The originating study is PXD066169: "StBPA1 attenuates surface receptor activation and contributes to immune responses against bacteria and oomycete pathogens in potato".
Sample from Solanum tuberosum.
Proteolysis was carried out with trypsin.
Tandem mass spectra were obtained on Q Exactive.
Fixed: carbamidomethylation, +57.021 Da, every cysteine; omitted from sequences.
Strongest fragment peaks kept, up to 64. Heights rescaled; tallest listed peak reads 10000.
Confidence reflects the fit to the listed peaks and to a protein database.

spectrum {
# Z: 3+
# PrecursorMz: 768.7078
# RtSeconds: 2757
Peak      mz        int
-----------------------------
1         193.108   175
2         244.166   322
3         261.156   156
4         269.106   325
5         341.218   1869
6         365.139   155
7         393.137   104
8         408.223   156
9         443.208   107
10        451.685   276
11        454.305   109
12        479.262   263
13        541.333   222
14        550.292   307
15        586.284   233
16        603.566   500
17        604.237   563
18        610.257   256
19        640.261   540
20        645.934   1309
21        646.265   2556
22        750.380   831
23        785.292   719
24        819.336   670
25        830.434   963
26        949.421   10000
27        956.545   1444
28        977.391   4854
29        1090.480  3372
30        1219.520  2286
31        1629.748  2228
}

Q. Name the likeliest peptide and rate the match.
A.
* (pyro)-QEHPESQTGIEESTNLSLPPK (near certain)

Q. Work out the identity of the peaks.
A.
ion	m/z
b9	977.39
b10	1090.48
b11	1219.52
y3	341.22
y9	956.55
b7	819.34
b5	604.24
y2	244.17
b8-H2O^2	451.69
b11^2	610.26
y5	541.33
y4	454.31

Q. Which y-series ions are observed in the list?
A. y2, y3, y4, y5 and y9.

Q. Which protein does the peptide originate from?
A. Nucleic acid binding protein (LOC102601596, M1CKN2), residues 319 to 339.

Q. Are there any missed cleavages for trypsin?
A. Zero missed sites.

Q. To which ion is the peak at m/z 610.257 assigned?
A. It is b11^2 at m/z 610.257: the first 11 residues (QEHPESQTGIE), charge 2+.